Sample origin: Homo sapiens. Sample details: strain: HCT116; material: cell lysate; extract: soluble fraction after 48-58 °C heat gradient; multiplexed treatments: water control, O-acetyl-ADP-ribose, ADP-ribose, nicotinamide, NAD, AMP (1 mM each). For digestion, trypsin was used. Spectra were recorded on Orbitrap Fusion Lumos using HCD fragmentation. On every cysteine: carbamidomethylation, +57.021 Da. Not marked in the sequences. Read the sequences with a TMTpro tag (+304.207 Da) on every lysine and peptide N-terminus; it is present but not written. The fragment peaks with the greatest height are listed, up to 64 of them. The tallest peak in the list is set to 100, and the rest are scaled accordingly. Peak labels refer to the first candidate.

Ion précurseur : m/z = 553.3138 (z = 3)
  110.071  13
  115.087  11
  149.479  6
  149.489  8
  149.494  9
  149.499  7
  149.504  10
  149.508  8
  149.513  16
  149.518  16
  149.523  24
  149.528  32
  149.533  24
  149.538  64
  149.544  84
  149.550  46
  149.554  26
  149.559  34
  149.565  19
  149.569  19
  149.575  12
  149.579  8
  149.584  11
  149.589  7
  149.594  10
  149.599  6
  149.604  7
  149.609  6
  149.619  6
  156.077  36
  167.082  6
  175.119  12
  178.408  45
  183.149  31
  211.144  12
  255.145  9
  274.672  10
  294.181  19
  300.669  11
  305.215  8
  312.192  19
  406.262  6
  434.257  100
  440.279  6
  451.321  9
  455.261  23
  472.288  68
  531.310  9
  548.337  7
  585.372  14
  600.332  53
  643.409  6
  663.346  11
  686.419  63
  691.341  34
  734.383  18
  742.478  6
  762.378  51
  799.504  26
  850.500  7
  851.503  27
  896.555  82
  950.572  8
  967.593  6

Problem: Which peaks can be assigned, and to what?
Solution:
m/z 175.119: y1
m/z 472.288: y4
m/z 585.372: y5
m/z 686.419: y6
m/z 799.504: y7
m/z 896.555: y8
m/z 967.593: y9
m/z 434.257: b1
m/z 531.310: b2
m/z 691.341: b3
m/z 762.378: b4
m/z 455.261: y4-NH3
m/z 950.572: y9-NH3
m/z 406.262: a1
m/z 663.346: a3
m/z 734.383: a4
m/z 294.181: int(PLT-H2O)
m/z 312.192: int(PLT)
m/z 305.215: cleaved tag

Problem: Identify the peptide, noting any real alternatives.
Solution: EPCAPLTIPSIR
Confidence: confident, 99%
Not ruled out: none found

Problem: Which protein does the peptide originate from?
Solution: Protein ITPRID2 (ITPRID2, P28290), residues 446 to 457.